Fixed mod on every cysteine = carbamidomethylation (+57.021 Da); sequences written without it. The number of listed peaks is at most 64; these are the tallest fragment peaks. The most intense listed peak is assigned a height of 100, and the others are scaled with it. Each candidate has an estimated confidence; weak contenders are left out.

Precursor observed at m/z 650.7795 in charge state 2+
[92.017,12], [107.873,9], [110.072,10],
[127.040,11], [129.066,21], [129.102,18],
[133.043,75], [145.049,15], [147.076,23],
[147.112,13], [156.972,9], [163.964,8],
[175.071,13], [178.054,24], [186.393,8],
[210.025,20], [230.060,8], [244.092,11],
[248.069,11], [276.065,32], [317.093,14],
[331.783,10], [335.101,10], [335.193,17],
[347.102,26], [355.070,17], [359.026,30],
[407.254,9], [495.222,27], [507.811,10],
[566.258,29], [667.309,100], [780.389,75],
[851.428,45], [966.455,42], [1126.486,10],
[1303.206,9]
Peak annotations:
129.10  y1-H2O
133.04  Imm-C(cam)
147.08  a2
147.11  y1
175.07  b2
230.06  int. SC-H2O
248.07  int. SC
276.07  int. CD
317.09  b3-H2O
335.10  b3
335.19  y3
347.10  int. CDA
495.22  y4
566.26  y5
667.31  y6
780.39  y7
851.43  y8
966.46  y9
1126.49  y10
Matches:
- SSCDALTACSTK (secure)
Formula: C49H85N15O22S2; Precursor error: +0.7 ppm; Matched intensity: 71%; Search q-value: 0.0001; Source protein: RE12410p (Dmel\CG10911, Q7JW48); Protein positions: 102-113; Measured neutral mass: 1299.544 Da; Order not fixed by the main ion series: S10-T11

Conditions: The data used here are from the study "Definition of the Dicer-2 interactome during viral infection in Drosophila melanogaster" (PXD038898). Origin (species): Drosophila melanogaster. Experimental condition: material: whole adult flies; extract: anti-GFP immunoprecipitate. Cleavage enzyme: trypsin. The measurements were made on Q Exactive.